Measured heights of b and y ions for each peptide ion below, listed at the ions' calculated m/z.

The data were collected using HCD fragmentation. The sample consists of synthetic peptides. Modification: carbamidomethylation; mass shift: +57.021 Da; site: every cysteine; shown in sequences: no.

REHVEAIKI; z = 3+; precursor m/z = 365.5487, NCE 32
132.102[18] = y1,
212.109[17] = b3 2+,
260.197[25] = y2,
261.643[14] = b4 2+,
286.151[21] = b2,
326.164[54] = b5 2+,
361.683[33] = b6 2+,
373.281[3] = y3,
423.210[100] = b3,
444.318[3] = y4,
522.278[10] = b4,
573.361[4] = y5,
651.321[38] = b5,
722.358[47] = b6,
835.442[7] = b7

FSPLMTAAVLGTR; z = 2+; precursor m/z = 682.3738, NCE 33
175.119[5] = y1,
235.108[9] = b2,
276.167[2] = y2,
332.160[3] = b3,
333.188[15] = y3,
445.245[7] = b4,
446.272[17] = y4,
545.341[17] = y5,
565.324[40] = y11 2+,
576.285[3] = b5,
608.840[2] = y12 2+,
616.378[37] = y6,
687.415[41] = y7,
788.462[91] = y8,
919.503[100] = y9,
1032.587[25] = y10,
1129.640[25] = y11,
1216.672[2] = y12

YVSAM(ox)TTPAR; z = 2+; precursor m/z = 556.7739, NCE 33
175.119[4] = y1,
263.139[31] = b2,
343.209[19] = y3,
346.673[10] = y6 2+,
350.171[7] = b3,
382.192[4] = y7 2+,
421.208[1] = b4,
425.708[5] = y8 2+,
444.257[12] = y4,
475.242[3] = y9 2+,
545.304[28] = y5,
692.340[20] = y6,
763.377[14] = y7,
850.409[100] = y8,
949.477[5] = y9

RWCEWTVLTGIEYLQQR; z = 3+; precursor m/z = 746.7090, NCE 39
175.119[59] = y1,
303.178[21] = y2,
409.674[5] = b5 2+,
431.236[41] = y3,
460.198[7] = b6 2+,
503.218[6] = b3,
544.320[41] = y4,
632.261[42] = b4,
707.383[90] = y5,
836.426[100] = y6,
919.388[64] = b6,
949.510[28] = y7,
1006.532[68] = y8,
1018.456[65] = b7,
1107.579[55] = y9,
1131.540[17] = b8,
1220.663[17] = y10,
1289.609[23] = b10,
1531.736[4] = b12

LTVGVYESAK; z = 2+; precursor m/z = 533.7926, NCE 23
147.113[2] = y1,
215.139[80] = b2,
218.150[1] = y2,
305.182[4] = y3,
314.207[2] = b3,
371.229[7] = b4,
426.727[49] = y8 2+,
434.225[4] = y4,
470.297[6] = b5,
477.251[8] = y9 2+,
597.288[31] = y5,
696.356[12] = y6,
753.378[87] = y7,
852.446[100] = y8,
953.494[19] = y9

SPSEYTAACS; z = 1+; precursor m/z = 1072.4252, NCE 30
185.092[57] = b2,
266.081[52] = y2,
337.118[16] = y3,
401.167[100] = b4,
509.202[15] = y5,
564.230[74] = b5,
665.278[42] = b6,
736.315[43] = b7,
807.352[42] = b8

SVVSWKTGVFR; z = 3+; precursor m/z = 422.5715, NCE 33
175.119[16] = y1,
187.108[34] = b2,
286.176[2] = b3,
322.187[5] = y2,
354.214[10] = y6 2+,
421.256[3] = y3,
447.253[8] = y7 2+,
478.277[28] = y4,
490.769[21] = y8 2+,
540.303[12] = y9 2+,
579.325[100] = y5,
707.420[63] = y6,
893.499[16] = y7,
980.531[8] = y8